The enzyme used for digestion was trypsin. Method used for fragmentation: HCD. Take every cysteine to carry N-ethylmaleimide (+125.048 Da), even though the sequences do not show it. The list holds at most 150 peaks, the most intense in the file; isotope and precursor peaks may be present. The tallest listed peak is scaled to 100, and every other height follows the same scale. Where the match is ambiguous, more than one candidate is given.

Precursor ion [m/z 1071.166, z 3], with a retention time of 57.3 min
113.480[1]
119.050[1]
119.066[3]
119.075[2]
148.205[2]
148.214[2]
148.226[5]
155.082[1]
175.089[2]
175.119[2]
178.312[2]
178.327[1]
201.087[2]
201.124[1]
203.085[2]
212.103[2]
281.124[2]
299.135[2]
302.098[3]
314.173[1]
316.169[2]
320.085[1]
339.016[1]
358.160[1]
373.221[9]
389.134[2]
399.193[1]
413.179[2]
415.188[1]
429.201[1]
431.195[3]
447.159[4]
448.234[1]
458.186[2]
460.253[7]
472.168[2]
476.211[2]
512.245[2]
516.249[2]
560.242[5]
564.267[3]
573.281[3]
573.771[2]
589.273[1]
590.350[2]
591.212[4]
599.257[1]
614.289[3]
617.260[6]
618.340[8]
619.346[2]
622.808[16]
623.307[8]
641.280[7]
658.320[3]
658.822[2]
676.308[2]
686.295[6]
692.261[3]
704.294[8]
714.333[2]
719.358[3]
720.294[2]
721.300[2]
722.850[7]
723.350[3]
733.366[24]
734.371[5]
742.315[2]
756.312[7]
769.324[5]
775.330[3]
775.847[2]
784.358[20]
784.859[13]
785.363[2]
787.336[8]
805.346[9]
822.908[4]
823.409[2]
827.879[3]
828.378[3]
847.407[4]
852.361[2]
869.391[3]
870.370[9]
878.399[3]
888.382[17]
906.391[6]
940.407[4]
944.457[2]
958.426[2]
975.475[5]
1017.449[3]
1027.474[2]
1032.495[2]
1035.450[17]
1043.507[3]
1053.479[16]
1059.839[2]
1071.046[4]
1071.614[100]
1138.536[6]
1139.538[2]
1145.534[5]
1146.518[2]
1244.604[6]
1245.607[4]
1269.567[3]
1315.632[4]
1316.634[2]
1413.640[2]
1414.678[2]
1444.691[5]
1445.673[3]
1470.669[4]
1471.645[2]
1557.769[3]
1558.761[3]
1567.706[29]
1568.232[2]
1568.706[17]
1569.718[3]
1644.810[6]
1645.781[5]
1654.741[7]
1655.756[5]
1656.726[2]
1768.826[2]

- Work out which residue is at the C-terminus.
  Arginine, R.

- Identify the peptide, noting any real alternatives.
  RGYAAVDPNSNVAELSPGGSMYQQQMSPTR
Confidence in the match: high, 99%
Competing matches: nothing close

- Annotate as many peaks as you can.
  155.08 [internal PG], 175.12 [y1], 201.09 [internal AE], 201.12 [internal LS], 212.10 [internal PN], 281.12 [internal PNS-H2O], 299.14 [internal PNS], 314.17 [internal AEL], 373.22 [y3], 413.18 [internal PNSN], 448.23 [b4], 460.25 [y4], 516.25 [b10++], 564.27 [b11-H2O++], 573.28 [b11++], 614.29 [b12-NH3++], 618.34 [b6], 619.35 [b6 isotope], 622.81 [b12++], 623.31 [b12++ isotope], 658.32 [b13++], 658.82 [b13++ isotope], 714.33 [b14-NH3++], 719.36 [y6], 722.85 [b14++], 723.35 [b14++ isotope], 733.37 [b7], 734.37 [b7 isotope], 775.85 [y14-NH3++], 784.36 [y14++], 784.86 [y14++ isotope], 785.36 [y14++ 2nd isotope], 822.91 [b16++], 823.41 [b16++ isotope], 827.88 [y15++], 828.38 [y15++ isotope], 847.41 [y7], 940.41 [y17-NH3++], 944.46 [b9], 975.48 [y8], 1138.54 [y9], 1139.54 [y9 isotope], 1145.53 [b11], 1244.60 [b12], 1245.61 [b12 isotope], 1269.57 [y10], 1315.63 [b13], 1316.63 [b13 isotope], 1413.64 [y12], 1444.69 [b14], 1470.67 [y13], 1557.77 [b15], 1558.76 [b15 isotope], 1567.71 [y14], 1568.71 [y14 isotope], 1569.72 [y14 2nd isotope], 1644.81 [b16], 1654.74 [y15], 1655.76 [y15 isotope]